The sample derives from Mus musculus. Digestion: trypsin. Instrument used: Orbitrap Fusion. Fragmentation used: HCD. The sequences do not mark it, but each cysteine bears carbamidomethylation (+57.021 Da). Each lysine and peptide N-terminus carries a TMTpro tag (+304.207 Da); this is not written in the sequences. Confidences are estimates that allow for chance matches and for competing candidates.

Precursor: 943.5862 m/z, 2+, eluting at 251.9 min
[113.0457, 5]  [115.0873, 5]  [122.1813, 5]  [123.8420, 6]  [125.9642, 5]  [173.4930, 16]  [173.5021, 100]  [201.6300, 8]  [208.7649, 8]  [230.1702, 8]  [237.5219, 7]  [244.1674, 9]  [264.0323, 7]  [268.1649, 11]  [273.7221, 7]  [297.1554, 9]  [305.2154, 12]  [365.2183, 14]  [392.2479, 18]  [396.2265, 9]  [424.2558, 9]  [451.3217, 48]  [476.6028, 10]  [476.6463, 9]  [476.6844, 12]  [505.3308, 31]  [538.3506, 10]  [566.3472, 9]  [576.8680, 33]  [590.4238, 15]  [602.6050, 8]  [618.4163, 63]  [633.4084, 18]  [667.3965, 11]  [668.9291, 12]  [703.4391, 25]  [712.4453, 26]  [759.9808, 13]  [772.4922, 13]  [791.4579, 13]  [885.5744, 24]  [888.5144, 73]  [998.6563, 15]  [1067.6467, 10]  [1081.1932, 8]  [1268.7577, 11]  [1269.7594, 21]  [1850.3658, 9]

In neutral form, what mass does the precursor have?
Neutral mass = 2 × (m/z − 1.00728) = 1885.158 Da.

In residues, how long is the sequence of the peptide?
Peptide length = 13 residues.

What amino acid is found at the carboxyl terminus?
It is lysine (K).

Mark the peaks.
268.1649 [int. LPG]; 305.2154 [intact tag]; 365.2183 [int. LPGP]; 392.2479 [b1]; 451.3217 [y1]; 505.3308 [b2]; 566.3472 [y2]; 590.4238 [a3]; 618.4163 [b3]; 772.4922 [b5]; 791.4579 [y5]; 885.5744 [b6]; 888.5144 [y6]; 998.6563 [b7]; 1268.7577 [y10]

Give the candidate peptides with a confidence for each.
- SLLPGLLPGPADK (prob. 0.99)

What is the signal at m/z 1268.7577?
m/z 1268.7577 is y10: the last 10 residues (PGLLPGPADK), charge 1+.

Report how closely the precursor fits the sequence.
m/z (calc) = 943.5840; error = +2.4 ppm.